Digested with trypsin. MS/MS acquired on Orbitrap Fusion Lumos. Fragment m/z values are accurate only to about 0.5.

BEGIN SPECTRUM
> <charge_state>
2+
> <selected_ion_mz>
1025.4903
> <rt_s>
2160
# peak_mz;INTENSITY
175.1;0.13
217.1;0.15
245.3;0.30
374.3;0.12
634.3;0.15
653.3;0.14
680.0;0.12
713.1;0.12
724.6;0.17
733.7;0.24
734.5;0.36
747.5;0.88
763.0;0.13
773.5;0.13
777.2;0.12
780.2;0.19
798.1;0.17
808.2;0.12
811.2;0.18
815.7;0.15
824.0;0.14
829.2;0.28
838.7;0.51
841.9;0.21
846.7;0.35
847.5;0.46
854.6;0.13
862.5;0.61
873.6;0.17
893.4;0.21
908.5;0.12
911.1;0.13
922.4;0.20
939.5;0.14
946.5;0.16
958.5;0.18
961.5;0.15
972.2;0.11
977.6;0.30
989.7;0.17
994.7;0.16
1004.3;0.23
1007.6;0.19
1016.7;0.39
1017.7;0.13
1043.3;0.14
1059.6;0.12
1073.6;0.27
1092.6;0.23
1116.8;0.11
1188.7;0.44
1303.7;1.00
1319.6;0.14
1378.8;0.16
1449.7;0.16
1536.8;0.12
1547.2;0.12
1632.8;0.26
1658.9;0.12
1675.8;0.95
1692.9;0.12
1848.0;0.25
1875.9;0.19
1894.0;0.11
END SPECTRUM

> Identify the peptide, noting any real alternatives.
MLIPEAFRDDDLMEQAR
Confidence in the match: almost certain, 99%

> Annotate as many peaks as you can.
y1 175.1; y3 374.3; y5 634.3; y6 747.5; y7 862.5; y8 977.6; y9 1092.6; y14 1692.9; y14 2+ 846.7; b2 245.3; b9 1073.6; b10 1188.7; b11 1303.7; b16 1875.9; y11-NH3 1378.8; y12-NH3 1449.7; y14-NH3 1675.8; b14-H2O 1658.9; a2 217.1; a16 1848.0; p-H2O 2+ 1016.7

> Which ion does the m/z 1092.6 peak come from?
The identity of the m/z 1092.6 peak is y9: the last 9 residues (DDDLMEQAR), charge 1+.

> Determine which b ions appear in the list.
b2, b9, b10, b11 and b16.

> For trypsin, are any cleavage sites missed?
1 (after R8).